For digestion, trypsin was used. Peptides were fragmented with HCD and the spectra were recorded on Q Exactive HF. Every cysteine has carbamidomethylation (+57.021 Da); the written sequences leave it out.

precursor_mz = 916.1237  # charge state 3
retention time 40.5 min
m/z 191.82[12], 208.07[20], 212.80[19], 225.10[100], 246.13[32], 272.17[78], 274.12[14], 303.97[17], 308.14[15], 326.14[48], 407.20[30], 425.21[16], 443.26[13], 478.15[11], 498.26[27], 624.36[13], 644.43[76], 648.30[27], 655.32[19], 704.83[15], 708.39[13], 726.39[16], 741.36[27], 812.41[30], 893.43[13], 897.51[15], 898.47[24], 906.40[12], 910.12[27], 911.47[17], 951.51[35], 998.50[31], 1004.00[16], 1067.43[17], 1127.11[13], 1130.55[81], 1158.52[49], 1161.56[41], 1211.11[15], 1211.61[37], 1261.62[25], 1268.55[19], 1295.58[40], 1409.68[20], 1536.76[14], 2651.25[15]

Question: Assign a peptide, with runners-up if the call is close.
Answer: SHTVWEKENVKLHCSVAGWPEPR - 99%

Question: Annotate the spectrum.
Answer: 225.10 b2 | 272.17 y2 | 308.14 b3-18 | 326.14 b3 | 407.20 b4-18 | 425.21 b4 | 498.26 y4 | 648.30 y11^2 | 704.83 y12^2 | 726.39 b12^2 | 741.36 y6 | 812.41 y7 | 910.12 parent-18^3 | 911.47 y8 | 998.50 y9 | 1004.00 y17^2 | 1158.52 y10 | 1161.56 y19^2 | 1211.11 y20^2 | 1211.61 y20^2 isotope | 1261.62 y21^2 | 1295.58 y11 | 1536.76 y13

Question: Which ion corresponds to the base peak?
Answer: The ion b2 gives the peak at m/z 225.10; it corresponds to the first 2 residues (SH), charge 1+.

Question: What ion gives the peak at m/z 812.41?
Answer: m/z 812.41, ion y7, the last 7 residues (AGWPEPR), charge 1+.